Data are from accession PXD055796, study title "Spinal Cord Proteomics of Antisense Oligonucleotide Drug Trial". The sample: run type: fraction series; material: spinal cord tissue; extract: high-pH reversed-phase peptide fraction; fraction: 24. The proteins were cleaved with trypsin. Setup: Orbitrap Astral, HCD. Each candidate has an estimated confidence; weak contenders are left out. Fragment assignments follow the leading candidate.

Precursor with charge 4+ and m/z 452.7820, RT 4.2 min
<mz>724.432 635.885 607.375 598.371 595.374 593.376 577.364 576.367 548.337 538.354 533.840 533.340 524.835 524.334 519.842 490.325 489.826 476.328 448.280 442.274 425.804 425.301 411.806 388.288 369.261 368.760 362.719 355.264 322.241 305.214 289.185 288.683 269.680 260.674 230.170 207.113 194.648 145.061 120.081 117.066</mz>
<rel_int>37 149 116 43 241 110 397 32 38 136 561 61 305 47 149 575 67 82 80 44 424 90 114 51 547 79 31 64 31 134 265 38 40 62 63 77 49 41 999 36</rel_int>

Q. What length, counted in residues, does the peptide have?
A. Residues: 8.

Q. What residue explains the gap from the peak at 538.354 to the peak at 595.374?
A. The gap amounts to 57.020; the matching residue is glycine (G) at residue mass 57.021.

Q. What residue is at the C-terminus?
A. The residue is lysine (K).

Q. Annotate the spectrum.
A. y(2) +SK(+304.21) at 538.354; y(2)++ at 269.680; y(3) +G at 595.374; b(1)++ +(+304.21)-K(+304.21) at 369.261; b(2)++ +I at 425.804; b(3)++ +E at 490.325; b(4)++ +S at 533.840; b(5)++ +F at 607.375; b(6)++ +G at 635.885; y(2)-H2O++ at 260.674; y(3)-H2O at 577.364; y(3)-H2O++ at 289.185; y(4)-H2O at 724.432; y(4)-H2O++ at 362.719; b(4)-H2O++ at 524.835; b(5)-H2O++ at 598.371; precursor-H2O++++ at 448.280; GS-CO internal at 117.066; GS internal at 145.061; imm. F at 120.081; whole tag at 305.214

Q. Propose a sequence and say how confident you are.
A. (+304.21)-K(+304.21)IESFGSK(+304.21)
Conf.: near certain

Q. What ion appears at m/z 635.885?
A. m/z 635.885 is b(6)++: the first 6 residues (KIESFG), charge 2+.

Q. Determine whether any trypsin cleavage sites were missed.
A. The enzyme failed to cut after K1, giving a count of 1.

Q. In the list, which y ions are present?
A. y2 and y3.

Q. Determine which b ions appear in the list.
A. b1, b2, b3, b4, b5 and b6.